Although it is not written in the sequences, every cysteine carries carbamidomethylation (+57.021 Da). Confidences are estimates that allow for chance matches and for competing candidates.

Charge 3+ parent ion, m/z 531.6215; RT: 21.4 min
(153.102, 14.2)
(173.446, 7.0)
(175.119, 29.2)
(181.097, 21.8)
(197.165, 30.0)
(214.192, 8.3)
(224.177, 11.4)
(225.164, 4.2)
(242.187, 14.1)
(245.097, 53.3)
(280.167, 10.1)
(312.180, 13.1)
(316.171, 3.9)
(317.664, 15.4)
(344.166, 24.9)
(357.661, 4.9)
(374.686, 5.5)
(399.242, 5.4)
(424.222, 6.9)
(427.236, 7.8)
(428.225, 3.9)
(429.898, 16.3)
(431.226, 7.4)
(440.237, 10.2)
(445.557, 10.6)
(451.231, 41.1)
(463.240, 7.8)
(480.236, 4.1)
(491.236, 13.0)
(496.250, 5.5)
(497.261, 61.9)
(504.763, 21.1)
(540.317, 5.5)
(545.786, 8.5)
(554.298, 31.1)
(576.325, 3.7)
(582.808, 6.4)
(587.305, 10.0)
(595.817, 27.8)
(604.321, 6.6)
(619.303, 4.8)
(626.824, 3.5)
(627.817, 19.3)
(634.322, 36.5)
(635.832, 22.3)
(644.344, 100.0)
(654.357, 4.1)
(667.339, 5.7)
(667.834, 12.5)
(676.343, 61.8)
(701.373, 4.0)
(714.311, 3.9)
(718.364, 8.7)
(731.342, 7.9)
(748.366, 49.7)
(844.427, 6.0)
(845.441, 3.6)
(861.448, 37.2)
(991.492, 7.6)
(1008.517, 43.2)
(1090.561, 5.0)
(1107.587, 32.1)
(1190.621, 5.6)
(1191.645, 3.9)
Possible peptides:
1. KIPM(ox)VFLNHGQHR [99%]
Mods: oxidation on M4 | Molecular formula: C71H113N23O17S | Calculated mass: 1591.8406 Da | Precursor mass error: +1.3 ppm | Share of listed intensity explained: 79% | Backbone bonds with an ion: 11 of 12 | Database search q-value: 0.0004 | Species: Fusobacterium nucleatum | Observed mass: 1591.843 Da
Identified fragments:
m/z 175.119: y1
m/z 312.180: y2
m/z 440.237: y3
m/z 497.261: y4
m/z 634.322: y5
m/z 317.664: y5^2
m/z 748.366: y6
m/z 374.686: y6^2
m/z 861.448: y7
m/z 431.226: y7^2
m/z 1008.517: y8
m/z 504.763: y8^2
m/z 1107.587: y9
m/z 554.298: y9^2
m/z 627.817: y10^2
m/z 676.343: y11^2
m/z 451.231: y11^3
m/z 242.187: b2
m/z 480.236: y4-NH3
m/z 731.342: y6-NH3
m/z 844.427: y7-NH3
m/z 991.492: y8-NH3
m/z 496.250: y8-NH3^2
m/z 1090.561: y9-NH3
m/z 545.786: y9-NH3^2
m/z 1190.621: y10-CH4SO
m/z 595.817: y10-CH4SO^2
m/z 619.303: y10-NH3^2
m/z 644.344: y11-CH4SO^2
m/z 667.834: y11-NH3^2
m/z 224.177: b2-H2O
m/z 225.164: b2-NH3
m/z 214.192: a2
m/z 245.097: internal PM(ox)
m/z 344.166: internal PM(ox)V
m/z 491.236: internal PM(ox)VF
m/z 604.321: internal PM(ox)VFL
m/z 718.364: internal PM(ox)VFLN

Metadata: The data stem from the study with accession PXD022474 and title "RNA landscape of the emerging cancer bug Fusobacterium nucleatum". This sample is of Fusobacterium nucleatum subsp. nucleatum ATCC 23726 origin. The sample: strain: ATCC 23726. The peptides result from digestion with trypsin. Acquisition details: instrument Orbitrap Fusion, fragmentation HCD.